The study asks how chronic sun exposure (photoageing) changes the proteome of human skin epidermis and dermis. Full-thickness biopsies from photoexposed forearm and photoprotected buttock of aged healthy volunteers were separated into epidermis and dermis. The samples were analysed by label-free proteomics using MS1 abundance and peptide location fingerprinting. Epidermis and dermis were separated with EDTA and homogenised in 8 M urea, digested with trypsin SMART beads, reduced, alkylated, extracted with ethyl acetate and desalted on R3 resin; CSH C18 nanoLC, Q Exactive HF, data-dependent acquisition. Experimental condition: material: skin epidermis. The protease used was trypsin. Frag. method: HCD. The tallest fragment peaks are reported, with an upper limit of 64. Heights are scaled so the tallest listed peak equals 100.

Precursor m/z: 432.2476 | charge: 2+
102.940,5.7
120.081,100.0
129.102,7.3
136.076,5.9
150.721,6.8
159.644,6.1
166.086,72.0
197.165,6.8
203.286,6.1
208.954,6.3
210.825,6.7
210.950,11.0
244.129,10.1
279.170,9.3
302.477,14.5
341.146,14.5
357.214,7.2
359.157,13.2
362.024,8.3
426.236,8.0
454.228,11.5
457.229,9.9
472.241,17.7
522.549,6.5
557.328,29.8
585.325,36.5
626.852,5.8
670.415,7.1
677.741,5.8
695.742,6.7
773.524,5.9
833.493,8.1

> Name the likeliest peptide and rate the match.
KDDIILF (98%)

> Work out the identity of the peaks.
120.081 is F immonium; 166.086 is y1+; 244.129 is b2+; 279.170 is y2+; 341.146 is b3-H2O+; 359.157 is b3+; 454.228 is b4-H2O+; 457.229 is DDII internal; 472.241 is b4+; 557.328 is a5+; 585.325 is b5+

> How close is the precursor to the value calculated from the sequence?
The calculated value is m/z 432.2473, and the resulting error is +0.7 ppm.

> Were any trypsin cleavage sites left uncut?
n = 1; after K1.

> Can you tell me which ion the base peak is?
m/z 120.081 is identified as F immonium, representing the immonium ion of phenylalanine.

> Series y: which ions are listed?
y1 and y2.